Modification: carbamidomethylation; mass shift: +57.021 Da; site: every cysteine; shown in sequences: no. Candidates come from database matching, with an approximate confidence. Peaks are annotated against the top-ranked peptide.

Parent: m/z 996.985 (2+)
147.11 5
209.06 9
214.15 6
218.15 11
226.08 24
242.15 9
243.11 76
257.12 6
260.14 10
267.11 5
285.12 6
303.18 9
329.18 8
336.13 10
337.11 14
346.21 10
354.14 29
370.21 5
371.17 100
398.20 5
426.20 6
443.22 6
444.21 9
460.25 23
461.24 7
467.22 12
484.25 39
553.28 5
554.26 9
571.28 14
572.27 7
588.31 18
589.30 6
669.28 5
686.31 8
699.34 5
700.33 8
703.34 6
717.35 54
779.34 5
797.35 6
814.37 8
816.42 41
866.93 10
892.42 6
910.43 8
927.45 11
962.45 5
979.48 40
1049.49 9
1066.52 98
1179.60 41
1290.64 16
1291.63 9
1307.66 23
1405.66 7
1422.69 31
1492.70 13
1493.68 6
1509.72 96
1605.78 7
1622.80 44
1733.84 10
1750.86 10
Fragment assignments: y1 147.11; y2 218.15; y3 346.21; y4 460.25; y5 588.31; y6 717.35; y7 816.42; y8 979.48; y9 1066.52; y10 1179.60; y11 1307.66; y12 1422.69; y13 1509.72; y14 1622.80; y15 1750.86; b2 243.11; b3 371.17; b4 484.25; b5 571.28; b6 686.31; b7 814.37; b8 927.45; b12 1405.66; y3-NH3 329.18; y4-NH3 443.22; y6-H2O 699.34; y6-NH3 700.33; y8-NH3 962.45; y9-NH3 1049.49; y11-NH3 1290.64; y12-NH3 2+ 703.34; y13-NH3 1492.70; y14-NH3 1605.78; y15-NH3 1733.84; y15-H2O 2+ 866.93; b2-NH3 226.08; b3-NH3 354.14; b4-NH3 467.22; b5-H2O 553.28; b5-NH3 554.26; b6-NH3 669.28; b7-NH3 797.35; b8-NH3 910.43; int QL-CO 214.15; int QL 242.15; int QQ 257.12; int QQL 370.21; int QLSD 444.21
Peptide candidates: {"NQQLSDQLSYVEQNQAK": "99%"}
PTMs: none; Formula: C83H133N25O32; Calculated mass: 1991.9548 Da; Share of listed intensity explained: 90%; Bonds covered: 15 of 16; From protein: DNA ligase (lig, P73196); Protein positions: 175-191; Taxon: Synechocystis sp.; Neutral mass: 1991.955 Da

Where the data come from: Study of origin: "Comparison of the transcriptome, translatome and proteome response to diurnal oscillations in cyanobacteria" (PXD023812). Sample source (organism): Synechocystis sp. PCC 6803 substr. GT-I. Sample details: strain: PCC 6803 substrain GT-I; material: cells; medium: BG-11; setting: turbidostat photobioreactor, artificial day-night light regime, 7% CO2. Proteins were subjected to digestion with trypsin. Run on Q Exactive HF, fragmented with HCD.